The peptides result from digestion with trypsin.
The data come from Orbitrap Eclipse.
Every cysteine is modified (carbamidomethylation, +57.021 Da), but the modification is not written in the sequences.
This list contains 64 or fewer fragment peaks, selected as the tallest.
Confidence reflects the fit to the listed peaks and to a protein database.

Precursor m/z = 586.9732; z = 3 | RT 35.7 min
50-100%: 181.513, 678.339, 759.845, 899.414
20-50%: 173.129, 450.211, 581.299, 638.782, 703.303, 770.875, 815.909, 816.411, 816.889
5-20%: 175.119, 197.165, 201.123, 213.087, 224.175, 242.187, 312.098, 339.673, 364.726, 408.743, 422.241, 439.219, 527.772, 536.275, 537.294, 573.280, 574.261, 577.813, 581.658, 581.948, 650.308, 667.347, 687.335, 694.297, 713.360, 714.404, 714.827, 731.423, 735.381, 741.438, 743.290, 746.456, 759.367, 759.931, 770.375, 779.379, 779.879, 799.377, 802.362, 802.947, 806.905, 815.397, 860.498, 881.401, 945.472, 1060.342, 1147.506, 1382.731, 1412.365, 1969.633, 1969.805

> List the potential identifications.
  KIGKFTANPDFTYEK (confidence 99%)

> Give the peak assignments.
b2-18 224.175, b2 242.187, b7-18^2 364.726, b8-17^2 422.241, y3 439.219, y7^2 450.211, p-17^3 581.299, y5 687.335, b7 746.456, y13^2 759.367, y6 802.362, b14^2 806.905, y14^2 815.909, y14^2 iso1 816.411, b8 860.498, y7-18 881.401, y7 899.414
Another precursor seems to contribute: KILEEACTHPFCVR (3+), giving y1 175.119, y5 678.339, y6 815.397, b8 945.472, y9 1147.506